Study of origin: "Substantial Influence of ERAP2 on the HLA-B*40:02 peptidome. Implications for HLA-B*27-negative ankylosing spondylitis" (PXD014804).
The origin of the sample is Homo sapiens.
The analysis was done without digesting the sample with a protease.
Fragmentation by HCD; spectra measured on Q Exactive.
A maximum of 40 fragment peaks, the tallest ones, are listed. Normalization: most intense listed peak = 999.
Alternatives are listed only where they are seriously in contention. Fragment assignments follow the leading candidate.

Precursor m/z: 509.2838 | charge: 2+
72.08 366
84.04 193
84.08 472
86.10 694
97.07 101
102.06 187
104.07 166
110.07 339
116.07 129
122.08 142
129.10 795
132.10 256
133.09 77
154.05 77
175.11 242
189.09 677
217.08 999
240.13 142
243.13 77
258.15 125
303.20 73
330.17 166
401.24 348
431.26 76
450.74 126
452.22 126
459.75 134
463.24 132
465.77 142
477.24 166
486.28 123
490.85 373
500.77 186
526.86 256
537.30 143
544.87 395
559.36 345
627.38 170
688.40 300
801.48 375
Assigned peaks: imm V (72.08); imm E-H2O (84.04); imm K-NH3 (84.08); imm L/I (86.10); imm E (102.06); y(2) (175.11); a(2) (189.09); b(2) (217.08); int(EK-H2O) (240.13); int(EL) (243.13); int(EK) (258.15); y(3) (303.20); b(3) (330.17); y(7)(2+) (401.24); y(4) (431.26); b(8)(2+) (450.74); y(8)(2+) (465.77); precursor-NH3(2+) (500.77); y(5) (559.36); y(6) (688.40); y(7) (801.48)
First choice: SELEKQKGV
Estimated confidence: 0.99
Alternatives: none found
Mods: none
Monoisotopic mass: 1016.5502 Da
Error: +2.8 ppm
Bonds covered: 8 of 8
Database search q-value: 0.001
Organism: Homo sapiens
Order not shown by the fragments: none